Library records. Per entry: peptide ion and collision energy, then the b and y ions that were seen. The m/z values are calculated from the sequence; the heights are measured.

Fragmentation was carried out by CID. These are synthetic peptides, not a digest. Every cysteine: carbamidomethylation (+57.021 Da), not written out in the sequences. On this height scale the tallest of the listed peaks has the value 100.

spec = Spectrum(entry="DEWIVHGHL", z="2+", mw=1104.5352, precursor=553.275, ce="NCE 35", peaks=[(245.0768,11,"b2"),(269.1608,9,"y2"),(326.1823,15,"y3"),(431.1561,100,"b3"),(463.2412,30,"y4"),(487.7276,27,"b8^2"),(495.7614,16,"y8^2"),(544.2402,69,"b4"),(562.3096,37,"y5"),(643.3086,8,"b5"),(675.3937,40,"y6"),(780.3675,9,"b6"),(837.3890,2,"b7"),(861.4730,18,"y7"),(974.4479,3,"b8")])

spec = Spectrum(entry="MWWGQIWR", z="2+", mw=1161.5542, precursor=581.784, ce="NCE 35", peaks=[(175.1190,1,"y1"),(318.1271,36,"b2"),(361.1983,12,"y2"),(423.2245,4,"y6^2"),(474.2823,7,"y3"),(504.2064,12,"b3"),(516.2642,7,"y7^2"),(561.2278,3,"b4"),(602.3409,5,"y4"),(659.3624,37,"y5"),(689.2864,3,"b5"),(802.3705,7,"b6"),(845.4417,100,"y6"),(988.4498,3,"b7"),(1031.5210,5,"y7")])

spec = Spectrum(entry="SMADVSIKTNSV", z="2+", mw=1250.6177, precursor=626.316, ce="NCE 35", peaks=[(205.1183,4,"y2"),(219.0798,13,"b2"),(290.1169,7,"b3"),(319.1612,3,"y3"),(405.1439,15,"b4"),(420.2089,8,"y4"),(424.2478,5,"y8^2"),(504.2122,44,"b5"),(517.2798,17,"y10^2"),(524.2606,4,"b10^2"),(548.3038,61,"y5"),(567.7766,38,"b11^2"),(582.8001,9,"y11^2"),(591.2443,20,"b6"),(661.3879,28,"y6"),(704.3284,15,"b7"),(748.4199,100,"y7"),(832.4233,5,"b8"),(847.4883,19,"y8"),(933.4710,7,"b9"),(962.5153,17,"y9"),(1033.5524,24,"y10"),(1047.5139,14,"b10"),(1134.5459,3,"b11")])